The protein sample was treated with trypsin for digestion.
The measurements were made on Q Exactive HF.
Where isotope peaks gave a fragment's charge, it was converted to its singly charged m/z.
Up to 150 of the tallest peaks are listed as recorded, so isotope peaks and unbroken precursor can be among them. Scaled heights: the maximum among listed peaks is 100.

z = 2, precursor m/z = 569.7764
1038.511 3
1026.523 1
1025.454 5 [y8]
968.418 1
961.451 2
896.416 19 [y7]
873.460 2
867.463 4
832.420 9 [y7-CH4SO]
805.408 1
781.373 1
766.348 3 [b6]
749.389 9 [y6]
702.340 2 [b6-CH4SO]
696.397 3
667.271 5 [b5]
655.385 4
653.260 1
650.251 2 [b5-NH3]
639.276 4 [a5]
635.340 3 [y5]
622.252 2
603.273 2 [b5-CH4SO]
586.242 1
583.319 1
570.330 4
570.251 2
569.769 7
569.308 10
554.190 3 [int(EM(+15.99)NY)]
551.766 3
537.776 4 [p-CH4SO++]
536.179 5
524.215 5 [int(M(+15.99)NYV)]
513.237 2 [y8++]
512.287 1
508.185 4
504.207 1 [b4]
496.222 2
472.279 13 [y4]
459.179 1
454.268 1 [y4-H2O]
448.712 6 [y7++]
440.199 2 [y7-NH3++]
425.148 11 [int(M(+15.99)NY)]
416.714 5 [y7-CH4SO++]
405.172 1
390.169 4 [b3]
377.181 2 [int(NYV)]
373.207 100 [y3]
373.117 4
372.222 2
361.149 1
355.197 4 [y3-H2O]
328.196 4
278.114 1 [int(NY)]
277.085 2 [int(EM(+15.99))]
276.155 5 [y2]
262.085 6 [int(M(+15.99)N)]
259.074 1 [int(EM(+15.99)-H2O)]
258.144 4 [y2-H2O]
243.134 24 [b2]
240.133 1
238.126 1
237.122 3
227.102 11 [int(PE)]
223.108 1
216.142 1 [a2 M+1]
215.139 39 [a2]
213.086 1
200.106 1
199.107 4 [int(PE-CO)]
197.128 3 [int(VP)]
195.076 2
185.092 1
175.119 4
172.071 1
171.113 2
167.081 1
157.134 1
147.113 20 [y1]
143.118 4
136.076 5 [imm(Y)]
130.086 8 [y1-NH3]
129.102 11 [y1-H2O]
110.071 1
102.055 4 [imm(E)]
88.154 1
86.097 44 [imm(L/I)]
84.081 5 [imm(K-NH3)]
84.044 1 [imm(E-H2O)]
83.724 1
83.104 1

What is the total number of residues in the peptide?
Its length is 9 residues.

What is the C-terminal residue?
K, that is, lysine.

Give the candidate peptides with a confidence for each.
LEM(+15.99)NYVPEK
Certainty: 99%
Not ruled out: n/a